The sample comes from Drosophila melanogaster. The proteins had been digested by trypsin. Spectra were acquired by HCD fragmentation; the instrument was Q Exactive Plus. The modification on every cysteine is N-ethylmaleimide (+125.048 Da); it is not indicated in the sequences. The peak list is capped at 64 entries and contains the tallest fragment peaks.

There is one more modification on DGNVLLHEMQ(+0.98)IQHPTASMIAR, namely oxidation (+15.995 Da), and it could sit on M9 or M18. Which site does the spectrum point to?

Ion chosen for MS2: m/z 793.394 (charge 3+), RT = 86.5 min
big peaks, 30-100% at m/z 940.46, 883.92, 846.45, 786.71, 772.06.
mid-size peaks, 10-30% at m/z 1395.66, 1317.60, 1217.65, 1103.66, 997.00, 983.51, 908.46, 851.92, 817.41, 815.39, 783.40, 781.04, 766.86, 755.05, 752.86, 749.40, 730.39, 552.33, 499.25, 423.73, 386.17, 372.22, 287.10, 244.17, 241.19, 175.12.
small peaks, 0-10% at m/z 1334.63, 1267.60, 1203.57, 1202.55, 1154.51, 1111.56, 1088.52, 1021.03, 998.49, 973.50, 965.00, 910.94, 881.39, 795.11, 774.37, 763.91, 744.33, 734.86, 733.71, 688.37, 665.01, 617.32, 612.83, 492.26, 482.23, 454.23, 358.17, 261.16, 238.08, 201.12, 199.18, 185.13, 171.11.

Ion evidence (b(13)++ at 766.86, y(8) at 846.45 and b(12) at 1395.66) fits M9, not M18. M9 carries the modification: DGNVLLHEM(+15.99)Q(+0.98)IQHPTASMIAR.

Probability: 95%
Peak annotations:
y(1) 175.12
internal IA 185.13
b(3) 287.10
a(4) 358.17
b(4) 386.17
y(8)++ 423.73
b(5)-NH3 482.23
y(9)++ 492.26
b(5) 499.25
y(11)++ 612.83
b(7) 749.40
y(20)+++ 755.05
b(13)++ 766.86
precursor-CH4SO+++ 772.06
b(14)++ 815.39
y(8) 846.45
y(15)-CH4SO++ 851.92
y(15)++ 883.92
y(16)-CH4SO++ 908.46
y(16)++ 940.46
y(17)-CH4SO++ 965.00
y(9) 983.51
y(17)++ 997.00
b(10) 1154.51
b(11) 1267.60
b(12) 1395.66